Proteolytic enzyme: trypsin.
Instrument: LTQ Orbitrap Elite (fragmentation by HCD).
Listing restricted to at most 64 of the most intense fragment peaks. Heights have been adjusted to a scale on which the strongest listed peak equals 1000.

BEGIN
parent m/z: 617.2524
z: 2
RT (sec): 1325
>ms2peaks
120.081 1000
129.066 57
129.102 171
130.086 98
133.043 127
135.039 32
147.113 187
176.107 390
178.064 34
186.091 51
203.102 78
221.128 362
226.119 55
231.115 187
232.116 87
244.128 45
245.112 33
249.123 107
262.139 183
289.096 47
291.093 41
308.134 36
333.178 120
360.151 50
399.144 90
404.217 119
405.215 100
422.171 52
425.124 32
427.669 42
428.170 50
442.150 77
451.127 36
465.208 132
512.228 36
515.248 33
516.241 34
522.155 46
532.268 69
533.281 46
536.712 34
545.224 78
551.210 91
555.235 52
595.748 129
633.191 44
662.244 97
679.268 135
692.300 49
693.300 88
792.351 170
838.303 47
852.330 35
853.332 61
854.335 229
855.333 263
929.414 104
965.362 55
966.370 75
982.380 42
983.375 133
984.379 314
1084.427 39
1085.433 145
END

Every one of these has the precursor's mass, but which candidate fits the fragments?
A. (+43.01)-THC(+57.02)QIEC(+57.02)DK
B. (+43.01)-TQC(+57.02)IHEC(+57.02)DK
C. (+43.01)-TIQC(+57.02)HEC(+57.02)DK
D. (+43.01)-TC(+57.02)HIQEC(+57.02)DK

D, that is, (+43.01)-TC(+57.02)HIQEC(+57.02)DK.

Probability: 85%
Assignments:
147.113: y1
262.139: y2
422.171: y3
551.210: y4
679.268: y5
792.351: y6
929.414: y7
465.208: y7(2+)
545.224: y8(2+)
442.150: b3
555.235: b4
129.102: y1-H2O
130.086: y1-NH3
244.128: y2-H2O
245.112: y2-NH3
662.244: y5-NH3
536.712: y8-NH3(2+)
133.043: C(cam) immonium